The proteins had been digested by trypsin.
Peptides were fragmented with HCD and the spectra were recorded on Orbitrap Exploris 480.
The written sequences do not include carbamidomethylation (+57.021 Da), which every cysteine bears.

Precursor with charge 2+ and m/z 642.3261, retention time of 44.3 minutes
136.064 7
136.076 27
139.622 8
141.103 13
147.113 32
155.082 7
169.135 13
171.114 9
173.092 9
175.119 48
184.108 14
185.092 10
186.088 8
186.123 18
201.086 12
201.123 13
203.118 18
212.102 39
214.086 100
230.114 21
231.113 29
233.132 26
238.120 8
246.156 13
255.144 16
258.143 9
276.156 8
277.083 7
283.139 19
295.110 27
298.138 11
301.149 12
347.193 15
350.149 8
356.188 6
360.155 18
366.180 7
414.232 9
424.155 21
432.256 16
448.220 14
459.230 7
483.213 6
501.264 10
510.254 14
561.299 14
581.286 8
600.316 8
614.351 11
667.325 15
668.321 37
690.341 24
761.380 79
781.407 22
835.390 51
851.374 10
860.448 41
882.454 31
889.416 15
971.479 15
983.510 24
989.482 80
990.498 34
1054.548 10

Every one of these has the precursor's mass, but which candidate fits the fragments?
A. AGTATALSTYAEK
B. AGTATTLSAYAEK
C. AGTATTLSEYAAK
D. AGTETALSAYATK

Final answer: B, AGTATTLSAYAEK. Matched ions (b and y): 9 for A, 12 for B, 9 for C and 3 for D.

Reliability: high
Fragment ions: Imm-Y = 136.076 | y1 = 147.113 | b3-H2O = 212.102 | b3 = 230.114 | y2-H2O = 258.143 | y2 = 276.156 | b4-H2O = 283.139 | b4 = 301.149 | y3 = 347.193 | y4 = 510.254 | y5 = 581.286 | y6 = 668.321 | y7 = 781.407 | y8 = 882.454 | y9 = 983.510 | b11-H2O = 990.498 | y10 = 1054.548
Apparently also in the isolation window: FM[Oxidation]EVAEEVSAR, charge 2, m/z 642.30; its peaks: y1 = 175.119 | y2 = 246.156 | b2 = 295.110 | b3 = 424.155 | y4 = 432.256 | y5 = 561.299 | y6 = 690.341 | y7 = 761.380 | y8 = 860.448